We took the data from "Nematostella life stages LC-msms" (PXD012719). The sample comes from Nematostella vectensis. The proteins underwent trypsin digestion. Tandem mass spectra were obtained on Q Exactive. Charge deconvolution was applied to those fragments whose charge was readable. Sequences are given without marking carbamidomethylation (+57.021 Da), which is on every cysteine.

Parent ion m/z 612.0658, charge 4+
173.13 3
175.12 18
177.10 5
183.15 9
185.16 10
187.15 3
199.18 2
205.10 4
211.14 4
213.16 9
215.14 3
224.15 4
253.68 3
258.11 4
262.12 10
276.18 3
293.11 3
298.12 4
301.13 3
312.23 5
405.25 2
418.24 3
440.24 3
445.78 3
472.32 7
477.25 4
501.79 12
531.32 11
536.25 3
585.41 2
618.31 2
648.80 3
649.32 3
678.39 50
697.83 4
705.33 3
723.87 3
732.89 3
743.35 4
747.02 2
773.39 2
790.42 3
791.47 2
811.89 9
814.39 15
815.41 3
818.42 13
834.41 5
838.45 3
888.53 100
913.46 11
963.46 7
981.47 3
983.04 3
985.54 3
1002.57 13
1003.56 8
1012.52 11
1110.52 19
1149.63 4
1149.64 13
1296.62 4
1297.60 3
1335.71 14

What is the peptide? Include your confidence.
* FGLYHSLYEWFNPLFLKDR: 99%

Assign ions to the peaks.
175.12  y1
177.10  a2
183.15  internal PL-CO
205.10  b2
211.14  internal PL
262.12  internal FN
293.11  internal YE
301.13  internal YH
418.24  y3
501.79  y8 2+
531.32  y4
618.31  b5
648.80  b10 2+
678.39  y5
705.33  b6
723.87  y11-H2O 2+
732.89  y11 2+
790.42  a7
791.47  y6
818.42  b7
888.53  y7
963.46  b8-H2O
981.47  b8
985.54  y8-NH3
1002.57  y8
1110.52  b9
1149.64  y9
1296.62  b10
1335.71  y10

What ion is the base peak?
The m/z 888.53 peak is y7, meaning the last 7 residues (PLFLKDR), charge 1+.